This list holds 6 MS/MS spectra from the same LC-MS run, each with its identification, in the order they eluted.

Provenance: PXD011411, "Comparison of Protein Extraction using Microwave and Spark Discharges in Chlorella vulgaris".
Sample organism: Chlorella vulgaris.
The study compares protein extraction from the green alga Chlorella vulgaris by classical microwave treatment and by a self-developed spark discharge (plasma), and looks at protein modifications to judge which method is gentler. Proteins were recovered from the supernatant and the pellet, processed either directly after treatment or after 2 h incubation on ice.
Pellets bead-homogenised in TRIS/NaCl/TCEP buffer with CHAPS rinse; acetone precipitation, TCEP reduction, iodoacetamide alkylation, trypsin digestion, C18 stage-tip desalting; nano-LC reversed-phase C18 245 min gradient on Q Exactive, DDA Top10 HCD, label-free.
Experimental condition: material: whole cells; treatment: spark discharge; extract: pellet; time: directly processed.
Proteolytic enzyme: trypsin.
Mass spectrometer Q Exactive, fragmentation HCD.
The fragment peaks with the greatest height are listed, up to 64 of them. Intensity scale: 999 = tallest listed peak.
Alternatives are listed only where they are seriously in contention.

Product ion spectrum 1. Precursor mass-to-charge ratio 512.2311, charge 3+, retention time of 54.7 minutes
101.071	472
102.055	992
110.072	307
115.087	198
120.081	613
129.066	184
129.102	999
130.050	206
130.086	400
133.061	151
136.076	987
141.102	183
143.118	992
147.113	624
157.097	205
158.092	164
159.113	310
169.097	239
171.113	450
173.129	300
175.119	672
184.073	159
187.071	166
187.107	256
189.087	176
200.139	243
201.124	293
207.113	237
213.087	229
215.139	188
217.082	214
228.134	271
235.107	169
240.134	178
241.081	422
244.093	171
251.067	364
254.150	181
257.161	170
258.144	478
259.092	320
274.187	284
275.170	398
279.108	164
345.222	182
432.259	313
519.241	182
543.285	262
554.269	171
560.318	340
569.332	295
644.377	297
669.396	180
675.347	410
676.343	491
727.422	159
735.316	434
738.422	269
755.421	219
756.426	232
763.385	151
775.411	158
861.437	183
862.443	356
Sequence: GLEEEELSEEDQK 0.90
Modifications: none
Protein match: 26S proteasome non-ATPase regulatory subunit 2 homolog (D9Q98_008935, A0A9D4TGU9)
Position in protein: 25-37
Taxon: Chlorella vulgaris
Order not shown by the fragments: G1-L2, E3-L7, S8-E9, E10-D11
Peak annotations:
101.071 → Q immonium
102.055 → E immonium
129.102 → y1-H2O+
130.086 → y1-NH3+
143.118 → a2+
147.113 → y1+
171.113 → b2+
257.161 → y2-H2O+
258.144 → y2-NH3+
275.170 → y2+
519.241 → y4+
735.316 → y6+

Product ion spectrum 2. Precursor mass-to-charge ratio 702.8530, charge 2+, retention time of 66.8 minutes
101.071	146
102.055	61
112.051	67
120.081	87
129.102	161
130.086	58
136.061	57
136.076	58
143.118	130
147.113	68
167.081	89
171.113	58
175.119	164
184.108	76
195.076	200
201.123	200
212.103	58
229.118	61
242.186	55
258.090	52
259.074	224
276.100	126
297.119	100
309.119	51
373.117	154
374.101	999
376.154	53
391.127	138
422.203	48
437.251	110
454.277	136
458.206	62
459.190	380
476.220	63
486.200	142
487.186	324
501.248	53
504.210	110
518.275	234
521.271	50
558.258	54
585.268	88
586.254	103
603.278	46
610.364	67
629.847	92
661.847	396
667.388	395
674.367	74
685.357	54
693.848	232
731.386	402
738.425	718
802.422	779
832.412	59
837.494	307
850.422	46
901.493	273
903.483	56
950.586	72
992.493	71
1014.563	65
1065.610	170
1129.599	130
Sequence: QM(ox)DLVAGGVPM(ox)VR 0.99
Modifications: oxidation on M2 and oxidation on M11
Protein match: 40S ribosomal protein S19 (D9Q98_001270, A0A9D4TZS8)
Position in protein: 137-149
Taxon: Chlorella vulgaris
Order not shown by the fragments: Q1-M2, G8-V9, P10-V12
Peak annotations:
101.071 → a1+
143.118 → int. VA-CO
171.113 → int. VA
175.119 → y1+
201.123 → int. DL-CO
212.103 → b2-CH4SO+
229.118 → int. DL
258.090 → b2-H2O+
259.074 → b2-NH3+
276.100 → b2+
373.117 → b3-H2O+
374.101 → b3-NH3+
376.154 → int. M(ox)DL
391.127 → b3+
454.277 → y4-CH4SO+
486.200 → b4-H2O+
487.186 → b4-NH3+
501.248 → y4-NH3+
504.210 → b4+
518.275 → y4+
585.268 → b5-H2O+
586.254 → b5-NH3+
603.278 → b5+
610.364 → y6-CH4SO+
667.388 → y7-CH4SO+
674.367 → y6+
693.848 → parent-H2O++
731.386 → y7+
738.425 → y8-CH4SO+
802.422 → y8+
837.494 → y9-CH4SO+
901.493 → y9+
1014.563 → y10+
1129.599 → y11+

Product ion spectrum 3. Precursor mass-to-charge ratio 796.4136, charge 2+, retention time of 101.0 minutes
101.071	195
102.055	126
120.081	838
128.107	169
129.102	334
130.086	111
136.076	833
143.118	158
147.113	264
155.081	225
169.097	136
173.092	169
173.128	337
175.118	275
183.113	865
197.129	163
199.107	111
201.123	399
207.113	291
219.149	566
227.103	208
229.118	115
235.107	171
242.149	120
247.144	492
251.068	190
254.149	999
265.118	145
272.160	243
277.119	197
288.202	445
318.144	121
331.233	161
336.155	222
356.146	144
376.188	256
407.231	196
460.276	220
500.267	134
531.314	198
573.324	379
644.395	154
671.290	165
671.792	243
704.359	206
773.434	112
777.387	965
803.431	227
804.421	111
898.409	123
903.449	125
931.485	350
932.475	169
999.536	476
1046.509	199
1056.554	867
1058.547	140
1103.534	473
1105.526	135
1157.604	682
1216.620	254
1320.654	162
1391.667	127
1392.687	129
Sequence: VTAYTGPEELAEALK 0.99
Modifications: none
Protein match: Malate dehydrogenase (D9Q98_005770, A0A9D4YWQ9)
Position in protein: 106-120
Taxon: Chlorella vulgaris
Order not shown by the fragments: V1-T2, P7-E8, A13-L14
Peak annotations:
102.055 → E immonium
129.102 → y1-H2O+
130.086 → y1-NH3+
136.076 → Y immonium
147.113 → y1+
173.128 → a2+
183.113 → b2-H2O+
201.123 → b2+
254.149 → b3-H2O+
272.160 → b3+
318.144 → int. TAY-H2O
331.233 → y3+
336.155 → int. TAY
356.146 → int. PEE
460.276 → y4+
500.267 → y9++
531.314 → y5+
644.395 → y6+
773.434 → y7+
999.536 → y9+
1056.554 → y10+
1157.604 → y11+
1320.654 → y12+

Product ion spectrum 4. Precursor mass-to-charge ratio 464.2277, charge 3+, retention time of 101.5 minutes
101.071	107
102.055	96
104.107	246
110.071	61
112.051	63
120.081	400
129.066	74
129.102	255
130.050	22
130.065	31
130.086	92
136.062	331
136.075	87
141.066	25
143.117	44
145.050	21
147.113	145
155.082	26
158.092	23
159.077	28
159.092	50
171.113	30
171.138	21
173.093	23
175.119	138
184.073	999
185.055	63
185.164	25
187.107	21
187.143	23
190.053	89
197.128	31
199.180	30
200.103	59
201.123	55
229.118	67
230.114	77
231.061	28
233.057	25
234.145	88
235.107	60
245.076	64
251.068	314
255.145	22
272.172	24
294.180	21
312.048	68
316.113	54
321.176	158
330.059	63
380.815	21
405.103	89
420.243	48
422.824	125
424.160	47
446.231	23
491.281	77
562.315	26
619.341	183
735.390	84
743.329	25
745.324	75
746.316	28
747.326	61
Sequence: DDLDEALGAAVSSK 0.90
Modifications: none
Protein match: Uncharacterized protein (D9Q98_004006, A0A9D4TQY8)
Position in protein: 197-210
Taxon: Chlorella vulgaris
Order not shown by the fragments: L3-L7
Peak annotations:
102.055 → E immonium
129.102 → y1-H2O+
130.086 → y1-NH3+
147.113 → y1+
231.061 → b2+
234.145 → y2+
321.176 → y3+
420.243 → y4+
491.281 → y5+
562.315 → y6+
619.341 → y7+

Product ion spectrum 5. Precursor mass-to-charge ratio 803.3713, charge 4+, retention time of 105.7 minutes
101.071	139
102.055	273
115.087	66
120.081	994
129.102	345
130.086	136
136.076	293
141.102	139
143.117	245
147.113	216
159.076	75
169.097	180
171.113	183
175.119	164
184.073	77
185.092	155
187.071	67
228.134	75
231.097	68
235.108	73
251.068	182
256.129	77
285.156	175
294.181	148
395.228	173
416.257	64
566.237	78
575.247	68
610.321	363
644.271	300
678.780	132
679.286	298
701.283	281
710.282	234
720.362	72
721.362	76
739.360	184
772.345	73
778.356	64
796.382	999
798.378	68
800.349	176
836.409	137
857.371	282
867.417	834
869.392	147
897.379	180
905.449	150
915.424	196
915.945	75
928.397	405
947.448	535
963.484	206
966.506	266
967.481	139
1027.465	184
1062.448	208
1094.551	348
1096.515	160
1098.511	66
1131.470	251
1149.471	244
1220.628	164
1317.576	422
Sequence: IPDGTC(cam)PSSFSPAPPTM(ox)EEVGAVAGEGSATFK 0.90
Modifications: carbamidomethylation on C6 and oxidation on M17
Protein match: Blue (type 1) copper domain-containing protein (D9Q98_000205, A0A9D4TXT7)
Position in protein: 97-128
Taxon: Chlorella vulgaris
Order not shown by the fragments: I1-C6, P7-F10, S11-A13, P14-V20, G21-V23, G27-A29
Peak annotations:
102.055 → E immonium
120.081 → F immonium
129.102 → y1-H2O+
130.086 → y1-NH3+
141.102 → int. PA-CO
143.117 → int. AV-CO
147.113 → y1+
159.076 → int. GT
169.097 → int. PA
171.113 → int. AV
185.092 → int. PS
187.071 → int. GE
228.134 → int. VGA
235.108 → int. SF
256.129 → int. SPA
294.181 → y2+
395.228 → y3+
610.321 → y6+
644.271 → b6+
701.283 → int. PPTM(ox)EE
739.360 → y7+
796.382 → y8+
867.417 → y9+
897.379 → b9-H2O+
947.448 → y19++
1062.448 → b10+
1094.551 → y12+
1131.470 → b11-H2O+
1317.576 → b13+

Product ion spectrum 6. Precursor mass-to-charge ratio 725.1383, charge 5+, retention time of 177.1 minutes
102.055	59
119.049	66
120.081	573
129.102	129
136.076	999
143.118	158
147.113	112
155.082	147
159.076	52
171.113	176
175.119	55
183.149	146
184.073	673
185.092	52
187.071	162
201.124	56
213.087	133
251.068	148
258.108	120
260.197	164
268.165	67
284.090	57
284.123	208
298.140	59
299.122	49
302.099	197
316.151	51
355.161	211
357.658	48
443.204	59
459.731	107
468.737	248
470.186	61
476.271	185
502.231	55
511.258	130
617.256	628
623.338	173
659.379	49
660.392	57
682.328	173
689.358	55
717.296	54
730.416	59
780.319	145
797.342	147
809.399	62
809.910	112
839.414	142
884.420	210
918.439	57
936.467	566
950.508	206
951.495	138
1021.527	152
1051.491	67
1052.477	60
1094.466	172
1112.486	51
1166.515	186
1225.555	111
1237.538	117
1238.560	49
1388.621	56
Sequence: VNGGPAGEDLDSLYPGEAFDPLGLADDPDTFSELK 0.90
Modifications: none
Protein match: Chlorophyll a-b binding protein, chloroplastic (D9Q98_001761, A0A9D4Z099)
Position in protein: 157-191
Taxon: Chlorella vulgaris
Order not shown by the fragments: V1-D9, L10-S12, P15-D20, P21-A25, D29-T30, S32-E33
Peak annotations:
102.055 → E immonium
120.081 → F immonium
129.102 → y1-H2O+
136.076 → Y immonium
143.118 → int. LG-CO
147.113 → y1+
155.082 → int. GP
159.076 → int. GE-CO
171.113 → int. LG
185.092 → int. DP-CO
187.071 → int. GE
201.124 → int. SL
213.087 → int. DP
258.108 → int. AGE
260.197 → y2+
268.165 → int. PLG
284.123 → int. PGE
298.140 → int. LDS-H2O
302.099 → int. GED
316.151 → int. LDS
355.161 → int. PAGE
459.731 → y8-H2O++
468.737 → y8++
470.186 → int. PAGED
476.271 → y4+
502.231 → int. PGEAF
617.256 → int. PGEAFD
623.338 → y5+
780.319 → b9-NH3+
797.342 → b9+
809.399 → y15++
839.414 → y7+
936.467 → y8+
1051.491 → y9+
1094.466 → b12-H2O+
1112.486 → b12+
1166.515 → y10+
1225.555 → b13+
1388.621 → b14+